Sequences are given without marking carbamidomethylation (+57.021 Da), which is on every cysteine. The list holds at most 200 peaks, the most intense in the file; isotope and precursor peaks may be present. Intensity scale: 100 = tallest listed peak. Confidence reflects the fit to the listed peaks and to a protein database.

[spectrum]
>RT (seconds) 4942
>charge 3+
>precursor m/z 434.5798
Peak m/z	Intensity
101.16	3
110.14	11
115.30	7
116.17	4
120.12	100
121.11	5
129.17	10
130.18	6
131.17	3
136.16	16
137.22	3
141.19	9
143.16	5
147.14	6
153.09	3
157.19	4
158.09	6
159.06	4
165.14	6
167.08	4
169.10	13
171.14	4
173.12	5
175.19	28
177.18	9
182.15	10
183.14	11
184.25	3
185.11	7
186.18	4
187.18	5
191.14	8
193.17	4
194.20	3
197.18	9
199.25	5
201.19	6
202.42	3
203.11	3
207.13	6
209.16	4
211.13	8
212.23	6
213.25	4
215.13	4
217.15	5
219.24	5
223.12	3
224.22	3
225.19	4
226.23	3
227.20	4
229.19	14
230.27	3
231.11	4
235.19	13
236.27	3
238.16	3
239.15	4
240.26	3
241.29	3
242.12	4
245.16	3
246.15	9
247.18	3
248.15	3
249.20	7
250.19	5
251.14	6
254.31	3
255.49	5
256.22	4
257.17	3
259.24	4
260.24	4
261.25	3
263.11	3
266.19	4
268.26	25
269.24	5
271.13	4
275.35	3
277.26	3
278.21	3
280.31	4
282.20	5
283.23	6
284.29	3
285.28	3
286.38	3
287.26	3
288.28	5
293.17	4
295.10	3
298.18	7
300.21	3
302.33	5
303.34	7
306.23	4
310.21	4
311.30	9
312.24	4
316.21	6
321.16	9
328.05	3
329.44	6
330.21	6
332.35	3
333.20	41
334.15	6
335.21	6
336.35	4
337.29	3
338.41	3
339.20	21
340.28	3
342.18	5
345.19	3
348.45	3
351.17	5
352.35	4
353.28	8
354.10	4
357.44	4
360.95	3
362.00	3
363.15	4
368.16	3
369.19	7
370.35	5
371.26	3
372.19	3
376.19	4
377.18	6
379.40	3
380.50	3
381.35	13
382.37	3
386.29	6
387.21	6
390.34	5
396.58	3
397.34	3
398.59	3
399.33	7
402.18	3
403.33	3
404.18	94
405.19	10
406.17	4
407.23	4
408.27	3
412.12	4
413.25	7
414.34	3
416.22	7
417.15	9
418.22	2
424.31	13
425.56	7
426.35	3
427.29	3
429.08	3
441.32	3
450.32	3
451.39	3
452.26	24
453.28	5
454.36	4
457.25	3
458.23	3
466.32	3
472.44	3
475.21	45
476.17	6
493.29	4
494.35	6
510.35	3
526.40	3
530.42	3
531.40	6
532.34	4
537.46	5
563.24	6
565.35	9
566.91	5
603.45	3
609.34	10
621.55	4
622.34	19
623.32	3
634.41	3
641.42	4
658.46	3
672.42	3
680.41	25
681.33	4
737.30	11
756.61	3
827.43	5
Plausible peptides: {"APVALLDFAASAR": "99%"}
Modifications: none
Molecular formula: C59H96N16O17
Theoretical neutral mass: 1300.7139 Da
Intensity explained: 39%
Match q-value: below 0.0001
Neutral mass: 1300.718 Da
Interpreted peaks:
imm(F) 120.12
a2 141.19
b2 169.10
y1 175.19
y2 246.15
b3 268.26
b4-H2O 321.16
y3 333.20
b4 339.20
y4 404.18
y4 13C 405.19
a5 424.31
b5 452.26
b5 13C 453.28
y5 475.21
y5 13C 476.17
b6 565.35
y6 622.34
y6 13C 623.32
b7 680.41
b7 13C 681.33
y7 737.30
b8 827.43

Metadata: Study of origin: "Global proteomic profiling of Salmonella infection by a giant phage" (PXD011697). Material from Salmonella phage SPN3US was analysed. Experimental condition: material: cells; medium: M9CA medium with glucose. Digested with trypsin. The measurements were made on Orbitrap Fusion Lumos. Fragment masses are of low resolution, good to about 0.5 m/z.